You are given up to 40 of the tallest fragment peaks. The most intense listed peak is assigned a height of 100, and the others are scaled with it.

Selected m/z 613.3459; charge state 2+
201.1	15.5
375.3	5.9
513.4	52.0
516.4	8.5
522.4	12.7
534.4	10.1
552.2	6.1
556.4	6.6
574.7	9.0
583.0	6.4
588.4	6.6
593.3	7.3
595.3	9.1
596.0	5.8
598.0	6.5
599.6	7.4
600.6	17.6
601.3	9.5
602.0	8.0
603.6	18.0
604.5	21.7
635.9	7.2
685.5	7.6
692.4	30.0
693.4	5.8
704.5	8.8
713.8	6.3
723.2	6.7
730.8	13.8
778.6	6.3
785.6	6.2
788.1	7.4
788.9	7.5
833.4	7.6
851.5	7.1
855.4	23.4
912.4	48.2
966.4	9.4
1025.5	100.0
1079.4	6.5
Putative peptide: TVIGYGIFDLK
Confidence: 99%
Mods: none
Formula: C59H92N12O16
Error: +1.5 ppm
Bond coverage: 7 of 10
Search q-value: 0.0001
Neutral mass: 1224.677 Da
Residues whose order the peaks leave open: T1-V2, G6-I7, L10-K11
Explained peaks:
375.3,y3
522.4,y4
692.4,y6
855.4,y7
912.4,y8
1025.5,y9
513.4,y9^2+
201.1,b2
534.4,b5
704.5,b7
851.5,b8
966.4,b9
516.4,b5-H2O
833.4,b8-H2O
604.5,precursor-H2O^2+
693.4,y6 13C

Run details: Species in the dataset: Bathymodiolus thermophilus and Bathymodiolus azoricus. Sample conditions: material: gill tissue. Cleaved with trypsin. Fragments were measured at unit resolution, so match them within 0.5 m/z.